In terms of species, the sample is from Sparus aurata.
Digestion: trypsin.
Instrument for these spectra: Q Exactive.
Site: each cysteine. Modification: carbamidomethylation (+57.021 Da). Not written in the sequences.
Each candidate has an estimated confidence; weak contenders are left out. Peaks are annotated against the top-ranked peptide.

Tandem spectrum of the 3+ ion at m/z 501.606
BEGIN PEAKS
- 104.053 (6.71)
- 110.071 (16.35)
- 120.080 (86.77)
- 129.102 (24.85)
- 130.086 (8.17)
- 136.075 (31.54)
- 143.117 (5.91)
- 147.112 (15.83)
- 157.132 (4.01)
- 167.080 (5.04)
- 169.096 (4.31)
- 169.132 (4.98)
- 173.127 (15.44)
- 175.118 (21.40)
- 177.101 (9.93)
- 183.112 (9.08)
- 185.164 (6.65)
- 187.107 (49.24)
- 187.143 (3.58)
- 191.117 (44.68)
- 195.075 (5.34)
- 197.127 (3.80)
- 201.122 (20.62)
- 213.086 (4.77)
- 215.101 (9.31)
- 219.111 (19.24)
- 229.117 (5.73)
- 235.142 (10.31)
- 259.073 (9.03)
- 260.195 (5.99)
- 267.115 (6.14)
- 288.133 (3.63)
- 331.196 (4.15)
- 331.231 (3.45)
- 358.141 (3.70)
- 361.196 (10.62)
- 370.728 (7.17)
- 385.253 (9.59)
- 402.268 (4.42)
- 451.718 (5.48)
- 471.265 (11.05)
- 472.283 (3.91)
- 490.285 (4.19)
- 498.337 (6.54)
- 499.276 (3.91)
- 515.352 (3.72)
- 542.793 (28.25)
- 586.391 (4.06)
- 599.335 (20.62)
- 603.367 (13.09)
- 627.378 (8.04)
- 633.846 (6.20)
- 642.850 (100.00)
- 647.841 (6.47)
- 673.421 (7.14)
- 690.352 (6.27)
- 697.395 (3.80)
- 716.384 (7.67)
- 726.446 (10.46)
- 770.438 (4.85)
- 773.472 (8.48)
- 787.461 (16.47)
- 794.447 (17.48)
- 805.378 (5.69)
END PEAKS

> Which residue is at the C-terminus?
That is arginine (R).

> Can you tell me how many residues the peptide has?
Length: 13 residues.

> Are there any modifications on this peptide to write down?
None to report.

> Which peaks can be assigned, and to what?
immonium F 120.08, int. PA 169.10, int. SL-CO 173.13, y1 175.12, int. SL-H2O 183.11, a2 191.12, int. SL 201.12, b2 219.11, b3-H2O 288.13, y6^2 370.73, y4 471.27, y8^2 499.28, y9^2 542.79, y10^2 599.34, y11-H2O^2 633.85, y11^2 642.85, y12^2 716.38

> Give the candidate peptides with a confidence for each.
AFSLSQELRPAQR, 99%

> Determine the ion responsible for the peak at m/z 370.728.
The signal at m/z 370.728 is annotated y6^2: the last 6 residues (LRPAQR), charge 2+.

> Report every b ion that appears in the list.
b2.

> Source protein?
Complement component 5 (c5, A0A671TKG8), residues 144 to 156.